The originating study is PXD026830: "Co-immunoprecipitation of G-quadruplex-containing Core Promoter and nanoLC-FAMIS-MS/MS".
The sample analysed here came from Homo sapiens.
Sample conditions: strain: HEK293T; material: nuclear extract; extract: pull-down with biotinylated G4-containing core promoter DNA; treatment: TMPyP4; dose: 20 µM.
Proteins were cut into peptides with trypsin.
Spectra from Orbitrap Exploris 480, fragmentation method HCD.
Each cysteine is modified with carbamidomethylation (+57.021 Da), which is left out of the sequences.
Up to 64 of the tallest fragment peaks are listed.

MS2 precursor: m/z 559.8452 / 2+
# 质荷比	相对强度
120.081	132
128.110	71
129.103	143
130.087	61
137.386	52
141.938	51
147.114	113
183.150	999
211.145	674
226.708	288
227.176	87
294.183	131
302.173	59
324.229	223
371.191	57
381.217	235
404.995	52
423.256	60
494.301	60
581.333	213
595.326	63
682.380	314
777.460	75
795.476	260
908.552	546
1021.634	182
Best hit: PLLLTSLSFK (confidence 0.99)
Matched intensity: 87% | Backbone bonds with an ion: 9 of 9 | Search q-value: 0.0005 | From protein: Protein RRP5 homolog (PDCD11, Q14690) | Location: 1179-1188 | Organism: Homo sapiens
Matched peaks: a2+ at 183.150, b2+ at 211.145, y8+ at 908.552, y6+ at 682.380, y7+ at 795.476, y3+ at 381.217, b3+ at 324.229, y5+ at 581.333, y9+ at 1021.634, y1-H2O+ at 129.103, immonium F at 120.081, y2+ at 294.183, y1+ at 147.114, LL internal at 227.176, y7-H2O+ at 777.460, y1-NH3+ at 130.087, y4+ at 494.301, LTS internal at 302.173